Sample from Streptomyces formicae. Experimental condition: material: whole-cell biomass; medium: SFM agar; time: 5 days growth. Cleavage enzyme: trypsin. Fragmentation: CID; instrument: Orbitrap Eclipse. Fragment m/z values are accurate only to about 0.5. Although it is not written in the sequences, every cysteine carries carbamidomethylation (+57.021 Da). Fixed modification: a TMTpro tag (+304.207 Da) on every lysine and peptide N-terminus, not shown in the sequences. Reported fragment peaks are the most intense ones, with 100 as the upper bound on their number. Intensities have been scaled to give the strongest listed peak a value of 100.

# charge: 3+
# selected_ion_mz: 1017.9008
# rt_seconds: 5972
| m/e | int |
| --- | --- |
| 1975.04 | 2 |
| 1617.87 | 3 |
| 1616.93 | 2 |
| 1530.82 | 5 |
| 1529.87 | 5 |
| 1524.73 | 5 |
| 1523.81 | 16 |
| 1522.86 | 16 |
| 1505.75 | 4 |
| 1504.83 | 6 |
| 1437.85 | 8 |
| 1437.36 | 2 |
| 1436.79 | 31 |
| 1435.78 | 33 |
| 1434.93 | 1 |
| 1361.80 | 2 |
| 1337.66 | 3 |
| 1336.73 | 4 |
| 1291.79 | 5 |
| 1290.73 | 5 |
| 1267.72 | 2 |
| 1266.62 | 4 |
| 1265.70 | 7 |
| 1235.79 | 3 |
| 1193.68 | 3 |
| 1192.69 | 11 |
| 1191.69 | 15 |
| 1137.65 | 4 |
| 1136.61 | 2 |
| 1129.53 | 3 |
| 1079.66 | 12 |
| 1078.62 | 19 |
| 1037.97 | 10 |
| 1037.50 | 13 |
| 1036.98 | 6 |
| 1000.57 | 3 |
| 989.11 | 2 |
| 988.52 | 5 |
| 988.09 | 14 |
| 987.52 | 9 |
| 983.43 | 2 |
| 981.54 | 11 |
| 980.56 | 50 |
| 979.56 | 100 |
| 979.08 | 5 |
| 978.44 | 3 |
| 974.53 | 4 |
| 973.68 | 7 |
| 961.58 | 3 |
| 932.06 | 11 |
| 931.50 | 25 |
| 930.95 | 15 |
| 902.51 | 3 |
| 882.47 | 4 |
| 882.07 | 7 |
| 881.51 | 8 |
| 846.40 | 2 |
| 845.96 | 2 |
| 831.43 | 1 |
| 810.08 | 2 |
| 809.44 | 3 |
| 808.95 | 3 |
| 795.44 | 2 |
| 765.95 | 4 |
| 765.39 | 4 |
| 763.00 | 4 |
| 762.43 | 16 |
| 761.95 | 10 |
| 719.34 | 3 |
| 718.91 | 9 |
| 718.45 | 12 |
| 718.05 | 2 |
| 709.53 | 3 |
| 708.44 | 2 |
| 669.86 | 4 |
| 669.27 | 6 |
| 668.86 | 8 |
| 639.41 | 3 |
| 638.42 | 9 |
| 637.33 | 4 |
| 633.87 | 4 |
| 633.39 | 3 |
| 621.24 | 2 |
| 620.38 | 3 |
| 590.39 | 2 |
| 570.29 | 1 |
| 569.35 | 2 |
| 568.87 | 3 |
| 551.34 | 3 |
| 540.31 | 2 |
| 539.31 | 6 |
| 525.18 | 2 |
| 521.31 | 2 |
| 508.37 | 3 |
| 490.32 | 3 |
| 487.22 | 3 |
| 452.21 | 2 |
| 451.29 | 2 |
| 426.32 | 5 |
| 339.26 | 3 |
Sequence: VDALQAAYEAVSPAAVLVPSSAEGK
Est. probability: 0.99
Lower-ranked matches: nothing close
Modifications: only the fixed ones; Chemical formula: C124[13C]14H225N29[15N]4O43; Precursor mass error: +0.7 ppm; Explained intensity: 64%; Source protein: Electron transfer flavoprotein, alpha subunit (KY5_0896c, A0A291Q368); Residues: 73-97; Protein's organism: Streptomyces formicae; Stretches of unproven order: V1-A3, L4-Q5, P13-A14, P19-S20
Fragment assignments:
451.29 → y(1)
508.37 → y(2)
590.39 → b(3)
620.38 → y(3)-17
637.33 → y(3)
708.44 → y(4)
718.45 → b(11)(2+)
761.95 → b(12)(2+)
765.39 → y(13)(2+)
795.44 → y(5)
808.95 → y(14)(2+)
831.43 → b(5)
845.96 → b(14)(2+)
881.51 → b(15)(2+)
902.51 → b(6)
931.50 → b(16)(2+)
961.58 → y(7)-18
973.68 → b(7)
974.53 → b(7)+i
979.56 → y(7)
980.56 → y(7)+i
987.52 → b(17)(2+)
1037.50 → b(18)(2+)
1078.62 → y(8)
1079.66 → y(8)+i
1136.61 → b(8)
1191.69 → y(9)
1192.69 → y(9)+i
1265.70 → b(9)
1266.62 → b(9)+i
1290.73 → y(10)
1336.73 → b(10)
1337.66 → b(10)+i
1361.80 → y(11)
1435.78 → b(11)
1436.79 → b(11)+i
1504.83 → b(12)-18
1522.86 → b(12)
1523.81 → b(12)+i
1529.87 → y(13)
1530.82 → y(13)+i
1616.93 → y(14)
1617.87 → y(14)+i